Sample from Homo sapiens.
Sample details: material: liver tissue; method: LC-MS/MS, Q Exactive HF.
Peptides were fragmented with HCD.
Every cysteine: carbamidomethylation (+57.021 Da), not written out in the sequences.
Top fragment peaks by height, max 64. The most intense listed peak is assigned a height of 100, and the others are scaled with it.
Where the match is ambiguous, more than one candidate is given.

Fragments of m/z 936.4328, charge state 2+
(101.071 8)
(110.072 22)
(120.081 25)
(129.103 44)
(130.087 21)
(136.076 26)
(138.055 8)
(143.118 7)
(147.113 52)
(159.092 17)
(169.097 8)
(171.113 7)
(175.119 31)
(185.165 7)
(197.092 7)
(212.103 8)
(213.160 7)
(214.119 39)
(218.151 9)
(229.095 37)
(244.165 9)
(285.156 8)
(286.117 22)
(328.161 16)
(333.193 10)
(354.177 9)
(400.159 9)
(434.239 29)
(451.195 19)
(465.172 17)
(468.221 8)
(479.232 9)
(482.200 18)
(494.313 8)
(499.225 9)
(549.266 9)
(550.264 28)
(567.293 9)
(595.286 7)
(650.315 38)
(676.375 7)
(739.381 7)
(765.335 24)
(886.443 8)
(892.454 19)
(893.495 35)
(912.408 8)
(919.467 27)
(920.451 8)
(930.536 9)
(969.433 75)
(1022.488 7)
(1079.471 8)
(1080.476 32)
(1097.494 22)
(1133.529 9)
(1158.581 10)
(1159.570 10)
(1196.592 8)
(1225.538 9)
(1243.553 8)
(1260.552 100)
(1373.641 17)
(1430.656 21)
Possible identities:
  VNNNGIYQGFDTDTWK: very strong, 99%
Elemental formula: C83H118N22O28
Precursor mass error: +1.3 ppm
Explained intensity: 63%
Protein: 2-hydroxyacyl-CoA lyase 1 (HACL1, Q9UJ83)
Residues: 480-495
Order not shown by the fragments: V1-N2
What each peak is: y1 (147.113) | y2 (333.193) | y3 (434.239) | y4 (549.266) | y5 (650.315) | y6 (765.335) | y7 (912.408) | y8 (969.433) | y9 (1097.494) | y10 (1260.552) | y11 (1373.641) | y12 (1430.656) | b2 (214.119) | b3 (328.161) | b5 (499.225) | y1-18 (129.103) | y1-17 (130.087) | y9-18 (1079.471) | b2-17 (197.092) | b5-17 (482.200) | b6-17 (595.286) | internal-GI-28 (143.118) | internal-GI (171.113) | internal-NN (229.095) | internal-NGI (285.156) | internal-NNG (286.117) | internal-NNNG (400.159) | immonium Q (101.071) | immonium F (120.081) | immonium Y (136.076) | immonium W (159.092)